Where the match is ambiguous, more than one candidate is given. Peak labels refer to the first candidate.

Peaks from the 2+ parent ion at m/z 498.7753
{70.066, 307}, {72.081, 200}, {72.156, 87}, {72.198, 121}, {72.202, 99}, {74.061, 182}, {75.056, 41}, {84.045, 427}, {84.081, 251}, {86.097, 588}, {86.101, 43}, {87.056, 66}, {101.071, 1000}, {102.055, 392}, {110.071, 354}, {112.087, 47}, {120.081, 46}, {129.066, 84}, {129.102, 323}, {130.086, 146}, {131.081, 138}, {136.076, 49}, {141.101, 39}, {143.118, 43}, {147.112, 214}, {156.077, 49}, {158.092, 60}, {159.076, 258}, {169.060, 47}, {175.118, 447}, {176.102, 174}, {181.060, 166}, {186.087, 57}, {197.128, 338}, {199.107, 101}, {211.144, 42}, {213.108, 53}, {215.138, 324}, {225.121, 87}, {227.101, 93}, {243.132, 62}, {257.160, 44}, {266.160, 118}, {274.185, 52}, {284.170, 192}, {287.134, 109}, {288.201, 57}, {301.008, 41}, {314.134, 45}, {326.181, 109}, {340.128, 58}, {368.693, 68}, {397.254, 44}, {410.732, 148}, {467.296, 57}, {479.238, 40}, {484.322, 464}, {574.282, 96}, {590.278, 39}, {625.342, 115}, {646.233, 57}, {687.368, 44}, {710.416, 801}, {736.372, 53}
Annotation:
ion	m/z
y1	175.118
y2	274.185
y4	484.322
y6	710.416
b2	159.076
b3	287.134
y1-NH3	158.092
y2-NH3	257.160
y4-NH3	467.296
y7-H2O 2+	410.732
a1	74.061
a2	131.081
imm(P)	70.066
imm(V)	72.081
imm(E-H2O)	84.045
imm(L/I)	86.097
imm(Q)	101.071
imm(E)	102.055
imm(R-NH3)	112.087
Best candidate: TGQPEPLVR
ID confidence: 99%
Mods: none
Explained intensity: 54%
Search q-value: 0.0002
Taxon: Nitrospira moscoviensis
Precursor neutral mass: 995.536 Da
Residues the ladder does not order: T1-G2, P4-E5, P6-L7

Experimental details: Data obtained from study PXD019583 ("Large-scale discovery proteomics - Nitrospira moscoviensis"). Sample organism: Nitrospira moscoviensis. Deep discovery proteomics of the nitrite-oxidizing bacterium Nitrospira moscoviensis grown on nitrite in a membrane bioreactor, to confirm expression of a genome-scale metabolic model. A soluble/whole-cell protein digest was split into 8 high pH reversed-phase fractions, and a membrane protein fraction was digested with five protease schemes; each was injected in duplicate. Experimental condition: run type: fraction series; strain: M-1; genome: NZ_CP011801.1; material: cells; medium: NOB mineral salts medium with nitrite; setting: membrane bioreactor, steady state; extract: soluble protein fraction, high pH reversed-phase fractionated; fraction: high pH fraction 2. The protease used was trypsin. The spectra were recorded on Q Exactive.